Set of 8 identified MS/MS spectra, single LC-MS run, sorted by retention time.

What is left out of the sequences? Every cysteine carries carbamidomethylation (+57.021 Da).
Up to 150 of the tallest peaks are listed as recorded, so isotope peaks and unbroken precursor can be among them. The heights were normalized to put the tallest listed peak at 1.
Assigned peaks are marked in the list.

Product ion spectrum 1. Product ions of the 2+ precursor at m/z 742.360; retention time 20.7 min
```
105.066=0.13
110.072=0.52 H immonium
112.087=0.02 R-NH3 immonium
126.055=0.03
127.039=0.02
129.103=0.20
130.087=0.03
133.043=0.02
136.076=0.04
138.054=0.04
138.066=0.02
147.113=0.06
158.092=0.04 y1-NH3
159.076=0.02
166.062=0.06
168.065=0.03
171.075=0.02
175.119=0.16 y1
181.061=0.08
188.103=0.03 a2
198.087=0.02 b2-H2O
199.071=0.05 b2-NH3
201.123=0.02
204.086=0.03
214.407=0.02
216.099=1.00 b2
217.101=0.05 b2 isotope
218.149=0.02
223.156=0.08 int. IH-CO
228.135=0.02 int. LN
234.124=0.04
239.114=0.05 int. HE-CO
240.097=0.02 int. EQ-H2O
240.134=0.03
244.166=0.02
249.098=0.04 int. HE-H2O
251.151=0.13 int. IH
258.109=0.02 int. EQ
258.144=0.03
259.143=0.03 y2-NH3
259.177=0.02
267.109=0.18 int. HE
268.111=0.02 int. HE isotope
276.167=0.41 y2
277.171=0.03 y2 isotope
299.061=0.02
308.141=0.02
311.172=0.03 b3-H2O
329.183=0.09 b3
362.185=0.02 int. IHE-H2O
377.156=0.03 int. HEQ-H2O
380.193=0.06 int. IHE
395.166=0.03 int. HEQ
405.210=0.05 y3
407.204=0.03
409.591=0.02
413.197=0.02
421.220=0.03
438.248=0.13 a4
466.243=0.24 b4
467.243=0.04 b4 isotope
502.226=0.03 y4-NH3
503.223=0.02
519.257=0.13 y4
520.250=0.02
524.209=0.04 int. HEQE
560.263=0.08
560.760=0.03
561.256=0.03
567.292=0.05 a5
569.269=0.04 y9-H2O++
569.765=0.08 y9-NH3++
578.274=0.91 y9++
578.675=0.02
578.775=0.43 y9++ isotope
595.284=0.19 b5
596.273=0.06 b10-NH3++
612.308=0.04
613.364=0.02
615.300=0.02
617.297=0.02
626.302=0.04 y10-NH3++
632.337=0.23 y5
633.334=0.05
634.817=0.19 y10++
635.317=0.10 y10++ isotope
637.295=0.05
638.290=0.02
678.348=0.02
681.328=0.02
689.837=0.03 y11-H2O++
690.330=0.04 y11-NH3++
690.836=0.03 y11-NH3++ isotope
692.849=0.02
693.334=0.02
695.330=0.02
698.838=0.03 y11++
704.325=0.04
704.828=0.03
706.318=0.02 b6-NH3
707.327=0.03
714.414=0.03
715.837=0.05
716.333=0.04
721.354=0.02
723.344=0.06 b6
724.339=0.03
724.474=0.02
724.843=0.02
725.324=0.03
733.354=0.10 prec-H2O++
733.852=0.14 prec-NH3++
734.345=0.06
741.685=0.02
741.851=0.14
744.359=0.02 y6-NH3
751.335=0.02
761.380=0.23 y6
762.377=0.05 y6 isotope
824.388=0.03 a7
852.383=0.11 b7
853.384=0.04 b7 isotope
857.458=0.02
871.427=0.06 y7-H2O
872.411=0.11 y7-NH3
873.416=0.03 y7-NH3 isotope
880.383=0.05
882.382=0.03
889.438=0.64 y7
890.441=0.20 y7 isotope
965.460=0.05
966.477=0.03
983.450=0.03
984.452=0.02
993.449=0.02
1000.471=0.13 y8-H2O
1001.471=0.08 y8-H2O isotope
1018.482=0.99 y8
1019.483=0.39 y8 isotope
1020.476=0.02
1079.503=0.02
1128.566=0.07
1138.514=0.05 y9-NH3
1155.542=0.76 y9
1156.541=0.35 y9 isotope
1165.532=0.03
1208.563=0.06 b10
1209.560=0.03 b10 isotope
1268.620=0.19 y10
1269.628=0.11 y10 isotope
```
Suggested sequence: SQIHEQELNETR
Probability: 0.99
Formula: C60H98N20O24
Share of listed intensity explained: 81%
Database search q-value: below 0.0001
Order not shown by the fragments: none

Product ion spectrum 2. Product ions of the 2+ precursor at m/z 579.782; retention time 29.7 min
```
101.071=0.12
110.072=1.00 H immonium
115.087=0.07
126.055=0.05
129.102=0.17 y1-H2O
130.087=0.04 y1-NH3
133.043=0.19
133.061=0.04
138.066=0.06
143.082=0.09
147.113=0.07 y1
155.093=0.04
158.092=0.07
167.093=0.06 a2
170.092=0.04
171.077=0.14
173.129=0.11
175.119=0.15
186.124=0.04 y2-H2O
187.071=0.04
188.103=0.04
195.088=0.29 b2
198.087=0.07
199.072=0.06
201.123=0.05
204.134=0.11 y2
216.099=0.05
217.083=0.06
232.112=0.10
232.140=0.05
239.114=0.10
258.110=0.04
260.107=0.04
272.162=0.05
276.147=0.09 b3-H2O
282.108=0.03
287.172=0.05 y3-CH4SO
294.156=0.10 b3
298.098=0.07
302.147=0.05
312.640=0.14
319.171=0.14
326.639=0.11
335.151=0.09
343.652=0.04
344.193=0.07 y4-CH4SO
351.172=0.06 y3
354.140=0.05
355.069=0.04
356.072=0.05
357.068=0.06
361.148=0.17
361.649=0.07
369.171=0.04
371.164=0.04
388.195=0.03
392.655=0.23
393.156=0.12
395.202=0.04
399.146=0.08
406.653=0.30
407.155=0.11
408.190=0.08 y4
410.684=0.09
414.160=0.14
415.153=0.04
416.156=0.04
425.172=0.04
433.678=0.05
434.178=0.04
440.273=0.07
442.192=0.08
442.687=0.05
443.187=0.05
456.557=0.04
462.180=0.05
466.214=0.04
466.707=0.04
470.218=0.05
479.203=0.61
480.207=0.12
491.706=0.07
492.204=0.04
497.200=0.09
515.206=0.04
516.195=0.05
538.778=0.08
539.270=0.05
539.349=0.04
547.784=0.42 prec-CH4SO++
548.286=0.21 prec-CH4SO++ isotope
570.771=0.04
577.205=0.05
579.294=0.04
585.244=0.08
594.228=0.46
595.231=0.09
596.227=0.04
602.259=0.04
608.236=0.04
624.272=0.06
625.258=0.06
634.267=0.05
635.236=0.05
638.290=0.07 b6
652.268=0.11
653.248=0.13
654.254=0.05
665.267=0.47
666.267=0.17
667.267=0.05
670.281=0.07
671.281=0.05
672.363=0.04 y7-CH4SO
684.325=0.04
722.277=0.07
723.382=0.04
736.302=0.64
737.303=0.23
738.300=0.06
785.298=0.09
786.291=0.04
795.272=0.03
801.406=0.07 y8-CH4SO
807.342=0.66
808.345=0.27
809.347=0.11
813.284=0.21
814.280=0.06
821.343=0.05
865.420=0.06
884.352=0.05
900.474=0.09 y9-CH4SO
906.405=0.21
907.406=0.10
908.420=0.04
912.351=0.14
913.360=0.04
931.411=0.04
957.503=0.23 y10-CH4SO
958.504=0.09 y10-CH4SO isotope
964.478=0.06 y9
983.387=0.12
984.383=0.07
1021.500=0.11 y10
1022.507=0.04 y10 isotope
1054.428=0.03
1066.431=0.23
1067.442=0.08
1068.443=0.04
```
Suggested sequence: HGVETNLGM[Oxidation]GK
Probability: 0.99
Formula: C47H79N15O17S
Share of listed intensity explained: 23%
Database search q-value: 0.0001
Order not shown by the fragments: E4-N6

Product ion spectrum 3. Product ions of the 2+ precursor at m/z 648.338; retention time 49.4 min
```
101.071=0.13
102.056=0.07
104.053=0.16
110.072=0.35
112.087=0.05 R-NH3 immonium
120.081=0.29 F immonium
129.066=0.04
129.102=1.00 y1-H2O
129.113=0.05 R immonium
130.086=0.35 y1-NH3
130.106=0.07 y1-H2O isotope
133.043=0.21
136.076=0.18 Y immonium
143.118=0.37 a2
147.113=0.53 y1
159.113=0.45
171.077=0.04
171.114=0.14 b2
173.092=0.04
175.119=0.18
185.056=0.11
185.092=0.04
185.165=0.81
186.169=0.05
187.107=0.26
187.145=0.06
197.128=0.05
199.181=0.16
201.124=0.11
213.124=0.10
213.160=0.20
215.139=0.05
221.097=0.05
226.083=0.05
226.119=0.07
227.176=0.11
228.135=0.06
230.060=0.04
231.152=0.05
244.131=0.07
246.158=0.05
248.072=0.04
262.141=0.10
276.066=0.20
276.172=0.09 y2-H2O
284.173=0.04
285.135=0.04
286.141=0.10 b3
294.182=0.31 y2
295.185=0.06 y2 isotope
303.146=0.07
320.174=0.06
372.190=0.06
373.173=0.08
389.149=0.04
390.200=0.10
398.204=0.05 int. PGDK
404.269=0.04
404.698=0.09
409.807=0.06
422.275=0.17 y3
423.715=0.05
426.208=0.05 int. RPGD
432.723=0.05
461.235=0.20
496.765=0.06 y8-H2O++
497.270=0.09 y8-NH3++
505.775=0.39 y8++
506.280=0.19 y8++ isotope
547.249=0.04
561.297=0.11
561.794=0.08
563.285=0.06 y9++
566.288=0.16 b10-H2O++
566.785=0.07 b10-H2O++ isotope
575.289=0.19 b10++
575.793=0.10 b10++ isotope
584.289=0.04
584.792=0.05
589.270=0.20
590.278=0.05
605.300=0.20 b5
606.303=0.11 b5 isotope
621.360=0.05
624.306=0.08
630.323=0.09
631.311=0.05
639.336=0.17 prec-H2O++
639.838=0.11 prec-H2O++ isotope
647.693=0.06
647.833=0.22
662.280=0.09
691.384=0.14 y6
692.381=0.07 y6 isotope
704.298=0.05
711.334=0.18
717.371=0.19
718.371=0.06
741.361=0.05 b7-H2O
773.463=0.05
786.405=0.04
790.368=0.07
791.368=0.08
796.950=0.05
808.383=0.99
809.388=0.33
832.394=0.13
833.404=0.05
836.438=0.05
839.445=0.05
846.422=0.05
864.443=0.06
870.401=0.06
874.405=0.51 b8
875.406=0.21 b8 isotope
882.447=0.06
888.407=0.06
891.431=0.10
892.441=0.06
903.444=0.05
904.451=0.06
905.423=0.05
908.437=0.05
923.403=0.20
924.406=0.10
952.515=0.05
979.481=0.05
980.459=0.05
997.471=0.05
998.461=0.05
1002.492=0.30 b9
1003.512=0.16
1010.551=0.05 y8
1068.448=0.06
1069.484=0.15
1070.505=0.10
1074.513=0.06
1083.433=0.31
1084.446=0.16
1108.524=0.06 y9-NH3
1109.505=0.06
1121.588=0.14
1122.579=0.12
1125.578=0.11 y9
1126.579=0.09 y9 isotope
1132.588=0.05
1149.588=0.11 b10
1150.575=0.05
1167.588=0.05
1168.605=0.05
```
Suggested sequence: GLDYRPGDKFK
Probability: 0.99
Formula: C59H90N16O17
Share of listed intensity explained: 38%
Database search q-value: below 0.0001
Order not shown by the fragments: G1-L2, Y4-R5, P6-D8

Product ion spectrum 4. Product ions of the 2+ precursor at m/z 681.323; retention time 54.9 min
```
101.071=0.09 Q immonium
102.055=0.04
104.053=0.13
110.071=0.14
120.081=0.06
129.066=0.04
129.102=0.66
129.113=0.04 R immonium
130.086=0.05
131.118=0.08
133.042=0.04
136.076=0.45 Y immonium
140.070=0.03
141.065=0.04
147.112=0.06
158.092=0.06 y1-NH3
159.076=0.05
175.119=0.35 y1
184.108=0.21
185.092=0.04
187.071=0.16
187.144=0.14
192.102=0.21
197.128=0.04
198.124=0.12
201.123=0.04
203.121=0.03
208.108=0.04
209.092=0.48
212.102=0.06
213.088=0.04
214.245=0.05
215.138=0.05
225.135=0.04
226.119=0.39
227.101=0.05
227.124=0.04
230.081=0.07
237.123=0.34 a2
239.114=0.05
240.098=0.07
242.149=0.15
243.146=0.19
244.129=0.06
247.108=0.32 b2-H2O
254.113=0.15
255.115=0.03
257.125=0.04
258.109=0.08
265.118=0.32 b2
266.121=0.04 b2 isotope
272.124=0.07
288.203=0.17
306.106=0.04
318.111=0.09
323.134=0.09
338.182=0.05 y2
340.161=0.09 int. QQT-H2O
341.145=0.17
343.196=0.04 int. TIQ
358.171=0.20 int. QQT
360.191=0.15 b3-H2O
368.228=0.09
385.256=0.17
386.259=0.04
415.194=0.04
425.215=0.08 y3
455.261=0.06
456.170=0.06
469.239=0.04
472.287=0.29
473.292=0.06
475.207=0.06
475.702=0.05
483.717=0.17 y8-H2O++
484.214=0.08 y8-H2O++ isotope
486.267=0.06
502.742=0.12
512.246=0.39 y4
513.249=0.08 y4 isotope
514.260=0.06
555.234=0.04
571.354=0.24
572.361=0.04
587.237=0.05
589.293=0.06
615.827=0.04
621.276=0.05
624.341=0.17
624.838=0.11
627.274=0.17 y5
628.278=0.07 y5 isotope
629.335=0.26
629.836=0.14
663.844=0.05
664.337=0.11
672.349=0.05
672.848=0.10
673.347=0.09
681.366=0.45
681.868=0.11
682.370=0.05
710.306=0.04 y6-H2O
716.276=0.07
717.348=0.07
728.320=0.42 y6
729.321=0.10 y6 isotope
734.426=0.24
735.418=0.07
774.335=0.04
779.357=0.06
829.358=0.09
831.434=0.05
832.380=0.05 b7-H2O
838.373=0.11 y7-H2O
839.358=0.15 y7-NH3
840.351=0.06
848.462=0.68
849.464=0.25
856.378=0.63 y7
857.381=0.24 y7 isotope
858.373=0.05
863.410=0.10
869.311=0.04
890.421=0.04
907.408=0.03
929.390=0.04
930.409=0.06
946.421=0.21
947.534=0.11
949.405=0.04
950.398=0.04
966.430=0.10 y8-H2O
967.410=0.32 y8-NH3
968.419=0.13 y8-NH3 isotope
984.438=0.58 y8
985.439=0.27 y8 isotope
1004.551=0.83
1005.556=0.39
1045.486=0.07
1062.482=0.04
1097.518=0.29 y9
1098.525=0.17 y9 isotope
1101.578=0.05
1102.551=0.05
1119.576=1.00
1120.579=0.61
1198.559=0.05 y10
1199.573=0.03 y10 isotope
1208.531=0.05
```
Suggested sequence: YTIQQTDSSYR
Probability: 0.99
Formula: C58H88N16O22
Share of listed intensity explained: 34%
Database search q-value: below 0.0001
Order not shown by the fragments: none

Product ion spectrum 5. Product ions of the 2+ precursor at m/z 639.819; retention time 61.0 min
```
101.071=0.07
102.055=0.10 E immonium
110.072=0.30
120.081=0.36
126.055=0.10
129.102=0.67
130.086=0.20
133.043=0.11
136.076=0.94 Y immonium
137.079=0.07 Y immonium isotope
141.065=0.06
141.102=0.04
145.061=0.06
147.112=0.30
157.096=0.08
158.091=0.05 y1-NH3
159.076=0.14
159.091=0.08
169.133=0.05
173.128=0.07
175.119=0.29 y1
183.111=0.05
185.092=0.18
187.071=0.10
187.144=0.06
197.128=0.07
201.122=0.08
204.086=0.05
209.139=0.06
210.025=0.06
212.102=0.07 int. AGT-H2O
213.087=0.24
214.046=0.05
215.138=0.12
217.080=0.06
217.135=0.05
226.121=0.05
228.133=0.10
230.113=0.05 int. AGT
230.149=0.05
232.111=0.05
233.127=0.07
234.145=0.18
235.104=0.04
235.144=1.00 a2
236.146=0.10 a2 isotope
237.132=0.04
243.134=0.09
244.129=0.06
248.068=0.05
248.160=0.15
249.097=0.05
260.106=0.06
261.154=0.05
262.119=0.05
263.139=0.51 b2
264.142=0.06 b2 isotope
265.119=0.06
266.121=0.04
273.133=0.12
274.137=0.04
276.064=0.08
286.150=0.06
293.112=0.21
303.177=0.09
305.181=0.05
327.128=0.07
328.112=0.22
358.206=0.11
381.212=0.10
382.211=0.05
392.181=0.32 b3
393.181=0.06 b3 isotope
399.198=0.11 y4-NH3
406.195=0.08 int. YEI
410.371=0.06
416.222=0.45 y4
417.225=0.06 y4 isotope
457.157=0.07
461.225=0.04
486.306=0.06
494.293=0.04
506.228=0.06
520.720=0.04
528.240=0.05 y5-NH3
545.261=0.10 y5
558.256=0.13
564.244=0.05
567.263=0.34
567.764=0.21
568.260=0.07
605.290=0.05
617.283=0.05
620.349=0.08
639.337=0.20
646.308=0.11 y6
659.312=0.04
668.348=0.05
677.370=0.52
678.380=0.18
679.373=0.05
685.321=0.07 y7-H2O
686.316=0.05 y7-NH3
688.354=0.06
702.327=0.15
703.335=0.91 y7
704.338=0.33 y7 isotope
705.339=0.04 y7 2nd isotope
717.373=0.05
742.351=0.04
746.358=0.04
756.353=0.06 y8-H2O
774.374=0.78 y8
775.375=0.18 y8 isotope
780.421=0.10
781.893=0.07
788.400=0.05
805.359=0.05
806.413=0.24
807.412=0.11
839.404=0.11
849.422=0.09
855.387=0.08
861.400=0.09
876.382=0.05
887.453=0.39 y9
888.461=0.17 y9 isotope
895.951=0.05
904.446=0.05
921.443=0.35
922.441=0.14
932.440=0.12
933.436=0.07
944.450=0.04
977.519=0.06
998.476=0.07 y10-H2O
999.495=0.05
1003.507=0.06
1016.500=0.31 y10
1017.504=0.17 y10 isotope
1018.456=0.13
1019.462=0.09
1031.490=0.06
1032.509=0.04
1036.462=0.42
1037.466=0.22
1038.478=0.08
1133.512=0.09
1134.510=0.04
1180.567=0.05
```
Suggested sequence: VYEIAGTEPSGR
Probability: 0.99
Formula: C55H87N15O20
Share of listed intensity explained: 40%
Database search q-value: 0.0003
Order not shown by the fragments: V1-Y2, P9-G11

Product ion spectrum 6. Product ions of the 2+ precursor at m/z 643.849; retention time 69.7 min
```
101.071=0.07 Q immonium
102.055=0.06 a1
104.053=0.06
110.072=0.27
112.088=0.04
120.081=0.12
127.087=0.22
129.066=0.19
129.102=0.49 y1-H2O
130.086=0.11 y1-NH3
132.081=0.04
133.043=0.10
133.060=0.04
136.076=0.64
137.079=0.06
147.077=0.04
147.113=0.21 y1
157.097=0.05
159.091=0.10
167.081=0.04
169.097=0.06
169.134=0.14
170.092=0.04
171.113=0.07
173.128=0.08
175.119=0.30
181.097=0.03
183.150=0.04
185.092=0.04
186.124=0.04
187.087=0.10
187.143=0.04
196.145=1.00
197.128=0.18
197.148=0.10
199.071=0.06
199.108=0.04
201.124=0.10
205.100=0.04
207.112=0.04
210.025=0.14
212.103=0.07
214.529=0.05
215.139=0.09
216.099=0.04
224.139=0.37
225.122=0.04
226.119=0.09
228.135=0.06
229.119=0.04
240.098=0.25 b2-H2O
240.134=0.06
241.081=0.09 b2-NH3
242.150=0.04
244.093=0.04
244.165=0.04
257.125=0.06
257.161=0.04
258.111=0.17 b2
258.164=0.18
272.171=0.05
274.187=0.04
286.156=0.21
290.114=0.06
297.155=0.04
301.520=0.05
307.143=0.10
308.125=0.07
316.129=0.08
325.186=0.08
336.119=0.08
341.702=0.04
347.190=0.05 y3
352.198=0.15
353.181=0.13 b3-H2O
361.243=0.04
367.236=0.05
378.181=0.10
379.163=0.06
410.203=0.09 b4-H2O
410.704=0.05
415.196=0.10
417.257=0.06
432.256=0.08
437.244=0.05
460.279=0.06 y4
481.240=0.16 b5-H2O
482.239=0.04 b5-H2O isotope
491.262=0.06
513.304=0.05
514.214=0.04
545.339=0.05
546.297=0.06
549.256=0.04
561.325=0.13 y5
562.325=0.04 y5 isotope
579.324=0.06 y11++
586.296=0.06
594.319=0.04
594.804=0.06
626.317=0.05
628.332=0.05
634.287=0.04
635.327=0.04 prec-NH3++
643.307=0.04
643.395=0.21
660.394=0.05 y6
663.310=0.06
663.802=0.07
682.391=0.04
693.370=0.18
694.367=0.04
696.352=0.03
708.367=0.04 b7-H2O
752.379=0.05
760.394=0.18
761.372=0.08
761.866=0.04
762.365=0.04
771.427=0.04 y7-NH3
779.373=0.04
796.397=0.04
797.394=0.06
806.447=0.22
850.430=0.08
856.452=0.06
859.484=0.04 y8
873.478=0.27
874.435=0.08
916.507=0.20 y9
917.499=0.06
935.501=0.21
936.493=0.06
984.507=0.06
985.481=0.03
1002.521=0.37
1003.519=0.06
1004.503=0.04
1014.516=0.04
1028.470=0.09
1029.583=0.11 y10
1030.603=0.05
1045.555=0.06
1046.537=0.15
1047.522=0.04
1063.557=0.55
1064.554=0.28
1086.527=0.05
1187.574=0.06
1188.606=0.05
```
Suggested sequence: EQLGAQVTLAEK
Probability: 0.99
Formula: C55H95N15O20
Share of listed intensity explained: 18%
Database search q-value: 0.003
Order not shown by the fragments: A5-Q6, A10-E11

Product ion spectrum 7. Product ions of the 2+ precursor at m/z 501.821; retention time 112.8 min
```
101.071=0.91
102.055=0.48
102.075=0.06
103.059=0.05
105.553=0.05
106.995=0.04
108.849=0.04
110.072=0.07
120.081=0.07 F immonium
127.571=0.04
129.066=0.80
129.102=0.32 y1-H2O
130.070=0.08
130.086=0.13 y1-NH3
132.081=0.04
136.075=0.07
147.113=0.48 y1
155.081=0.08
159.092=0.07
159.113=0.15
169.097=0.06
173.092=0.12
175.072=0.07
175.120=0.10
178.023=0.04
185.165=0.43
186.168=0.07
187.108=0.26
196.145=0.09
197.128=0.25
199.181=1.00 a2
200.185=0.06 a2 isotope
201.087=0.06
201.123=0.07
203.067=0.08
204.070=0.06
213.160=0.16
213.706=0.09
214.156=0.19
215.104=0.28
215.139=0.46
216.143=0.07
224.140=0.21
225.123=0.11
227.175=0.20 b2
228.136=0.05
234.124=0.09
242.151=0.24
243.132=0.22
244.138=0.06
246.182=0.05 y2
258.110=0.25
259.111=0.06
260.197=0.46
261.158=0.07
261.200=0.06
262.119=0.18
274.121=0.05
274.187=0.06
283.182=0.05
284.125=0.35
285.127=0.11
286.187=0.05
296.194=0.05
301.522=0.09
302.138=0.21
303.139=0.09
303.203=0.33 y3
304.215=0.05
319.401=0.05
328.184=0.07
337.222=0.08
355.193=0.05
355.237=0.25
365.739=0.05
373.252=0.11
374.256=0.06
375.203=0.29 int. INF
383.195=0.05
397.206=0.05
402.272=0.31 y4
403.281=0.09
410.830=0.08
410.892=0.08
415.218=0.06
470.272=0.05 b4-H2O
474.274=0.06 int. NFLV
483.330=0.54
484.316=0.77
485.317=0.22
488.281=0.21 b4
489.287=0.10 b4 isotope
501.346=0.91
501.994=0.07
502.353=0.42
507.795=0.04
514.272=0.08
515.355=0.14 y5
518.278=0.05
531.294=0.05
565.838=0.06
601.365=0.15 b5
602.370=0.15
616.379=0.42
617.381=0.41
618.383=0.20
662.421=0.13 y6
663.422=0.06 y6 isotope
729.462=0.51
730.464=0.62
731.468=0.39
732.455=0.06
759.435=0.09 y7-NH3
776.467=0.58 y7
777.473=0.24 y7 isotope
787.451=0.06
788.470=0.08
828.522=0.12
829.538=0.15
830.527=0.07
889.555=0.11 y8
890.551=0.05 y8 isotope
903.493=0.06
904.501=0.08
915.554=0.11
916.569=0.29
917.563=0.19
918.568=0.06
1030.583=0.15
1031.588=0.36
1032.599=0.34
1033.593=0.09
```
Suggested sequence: LINFLVGVK
Probability: 0.99
Formula: C49H83N11O11
Share of listed intensity explained: 22%
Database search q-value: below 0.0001
Order not shown by the fragments: none

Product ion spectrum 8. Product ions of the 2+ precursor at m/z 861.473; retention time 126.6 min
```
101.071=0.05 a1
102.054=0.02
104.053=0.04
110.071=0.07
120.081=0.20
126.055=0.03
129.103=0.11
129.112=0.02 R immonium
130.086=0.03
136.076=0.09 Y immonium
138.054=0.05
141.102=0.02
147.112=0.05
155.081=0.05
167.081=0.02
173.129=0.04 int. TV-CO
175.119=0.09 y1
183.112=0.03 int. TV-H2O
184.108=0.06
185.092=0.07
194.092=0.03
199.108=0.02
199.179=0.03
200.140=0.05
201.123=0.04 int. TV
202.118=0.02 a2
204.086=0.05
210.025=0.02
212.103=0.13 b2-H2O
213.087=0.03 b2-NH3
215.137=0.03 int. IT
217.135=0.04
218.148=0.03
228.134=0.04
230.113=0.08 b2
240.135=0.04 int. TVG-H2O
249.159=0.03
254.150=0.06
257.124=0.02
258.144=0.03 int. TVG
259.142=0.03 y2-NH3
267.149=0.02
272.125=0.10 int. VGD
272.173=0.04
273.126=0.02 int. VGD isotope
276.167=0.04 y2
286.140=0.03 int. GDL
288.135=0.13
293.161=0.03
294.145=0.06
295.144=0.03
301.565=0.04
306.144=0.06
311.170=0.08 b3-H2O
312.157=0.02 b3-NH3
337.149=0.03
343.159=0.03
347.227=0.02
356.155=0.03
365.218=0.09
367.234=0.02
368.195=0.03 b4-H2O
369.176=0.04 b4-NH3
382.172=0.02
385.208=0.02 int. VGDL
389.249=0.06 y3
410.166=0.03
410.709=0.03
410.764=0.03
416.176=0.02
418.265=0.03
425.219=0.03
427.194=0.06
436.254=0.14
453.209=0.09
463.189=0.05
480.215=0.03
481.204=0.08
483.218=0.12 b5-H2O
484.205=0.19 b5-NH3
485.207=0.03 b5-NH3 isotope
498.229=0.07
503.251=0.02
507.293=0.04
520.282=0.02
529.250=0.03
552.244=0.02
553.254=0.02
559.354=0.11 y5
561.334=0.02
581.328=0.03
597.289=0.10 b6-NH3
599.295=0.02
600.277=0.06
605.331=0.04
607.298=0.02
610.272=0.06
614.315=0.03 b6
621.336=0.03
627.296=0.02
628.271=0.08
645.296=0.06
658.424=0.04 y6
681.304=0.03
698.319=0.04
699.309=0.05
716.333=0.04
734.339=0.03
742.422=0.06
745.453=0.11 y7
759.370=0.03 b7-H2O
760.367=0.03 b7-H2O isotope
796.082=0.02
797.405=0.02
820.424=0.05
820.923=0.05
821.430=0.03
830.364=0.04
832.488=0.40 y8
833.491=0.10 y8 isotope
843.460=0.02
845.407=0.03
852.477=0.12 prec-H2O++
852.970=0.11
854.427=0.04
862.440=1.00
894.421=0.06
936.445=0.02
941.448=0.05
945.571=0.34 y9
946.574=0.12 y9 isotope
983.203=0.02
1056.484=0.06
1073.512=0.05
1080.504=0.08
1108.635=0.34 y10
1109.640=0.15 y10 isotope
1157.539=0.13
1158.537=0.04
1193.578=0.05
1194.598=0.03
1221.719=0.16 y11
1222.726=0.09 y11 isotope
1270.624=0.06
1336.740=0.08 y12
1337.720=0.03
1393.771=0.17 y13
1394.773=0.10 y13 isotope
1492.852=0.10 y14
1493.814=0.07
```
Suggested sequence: QTVGDLYISSVGIITR
Probability: 0.99
Formula: C76H128N20O25
Share of listed intensity explained: 43%
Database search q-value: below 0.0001
Order not shown by the fragments: Q1-T2, G12-I13

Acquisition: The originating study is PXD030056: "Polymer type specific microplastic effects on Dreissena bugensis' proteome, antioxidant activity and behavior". Sample source (organism): Dreissena rostriformis bugensis. Recorded for this sample: material: digestive gland. Protein digestion was performed with trypsin. The measurements were made on Q Exactive HF-X.